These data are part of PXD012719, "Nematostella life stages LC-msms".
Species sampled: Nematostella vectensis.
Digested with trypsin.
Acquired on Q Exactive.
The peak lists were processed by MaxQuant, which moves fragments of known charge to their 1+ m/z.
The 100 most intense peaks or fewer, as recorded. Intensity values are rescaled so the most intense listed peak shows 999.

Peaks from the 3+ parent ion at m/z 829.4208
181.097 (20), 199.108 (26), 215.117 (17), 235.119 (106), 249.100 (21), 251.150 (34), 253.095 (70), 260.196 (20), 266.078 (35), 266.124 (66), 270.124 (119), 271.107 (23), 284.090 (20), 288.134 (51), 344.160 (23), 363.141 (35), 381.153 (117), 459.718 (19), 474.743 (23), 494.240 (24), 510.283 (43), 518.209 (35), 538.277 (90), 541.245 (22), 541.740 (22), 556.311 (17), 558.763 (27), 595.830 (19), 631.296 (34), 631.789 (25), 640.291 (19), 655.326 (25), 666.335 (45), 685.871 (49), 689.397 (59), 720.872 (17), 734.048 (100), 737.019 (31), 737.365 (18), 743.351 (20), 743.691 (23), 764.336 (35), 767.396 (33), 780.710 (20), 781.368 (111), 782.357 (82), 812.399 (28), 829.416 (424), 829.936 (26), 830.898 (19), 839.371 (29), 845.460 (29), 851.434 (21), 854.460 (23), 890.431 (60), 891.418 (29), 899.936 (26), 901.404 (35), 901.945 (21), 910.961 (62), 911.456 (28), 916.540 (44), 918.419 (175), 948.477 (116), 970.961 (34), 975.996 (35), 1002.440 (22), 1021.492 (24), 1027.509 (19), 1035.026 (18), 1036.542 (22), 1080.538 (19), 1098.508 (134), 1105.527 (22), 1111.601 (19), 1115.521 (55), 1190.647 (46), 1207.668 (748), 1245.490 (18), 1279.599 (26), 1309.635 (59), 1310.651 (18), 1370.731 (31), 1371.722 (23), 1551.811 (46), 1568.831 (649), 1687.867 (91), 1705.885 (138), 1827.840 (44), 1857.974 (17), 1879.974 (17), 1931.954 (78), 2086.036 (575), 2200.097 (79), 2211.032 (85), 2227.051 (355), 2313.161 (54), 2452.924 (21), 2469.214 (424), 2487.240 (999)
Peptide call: WTIHQDHPTYPGHARPFANIK (confident)
Molecular formula: C115H164N34O29; Share of listed intensity explained: 61%; Bond coverage: 13 of 20; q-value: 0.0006
Assigned peaks:
* 260.196 = y2 +IK
* 689.397 = y6
* 916.540 = y8 +AR
* 1207.668 = y11 +PGH
* 1370.731 = y12 +Y
* 685.871 = y12++
* 1568.831 = y14 +PT
* 1705.885 = y15 +H
* 910.961 = y16++ +D
* 2086.036 = y18 +HQ
* 767.396 = y20+++ +TI
* 288.134 = b2 +WT
* 538.277 = b4 +IH
* 666.335 = b5 +Q
* 781.368 = b6 +D
* 918.419 = b7 +H
* 459.718 = b7++
* 558.763 = b9++ +PT
* 640.291 = b10++ +Y
* 1021.492 = b17++
* 2227.051 = b19 +AN
* 1190.647 = y11-NH3
* 595.830 = y11-NH3++
* 1551.811 = y14-NH3
* 1687.867 = y15-H2O
* 1931.954 = y17-NH3
* 270.124 = b2-H2O
* 764.336 = b6-NH3
* 1098.508 = b9-H2O
* 631.296 = b10-H2O++
* 890.431 = b15-H2O++
* 1105.527 = b19-NH3++
* 510.283 = a4
* 829.416 = precursor+++
* 181.097 = internal-PT-H2O
* 199.108 = internal-PT
* 235.119 = internal-HP
* 251.150 = internal-IH
* 253.095 = internal-DH
* 266.124 = internal-HQ
* 381.153 = internal-HQD
* 518.209 = internal-HQDH
* 911.456 = y16++ 13C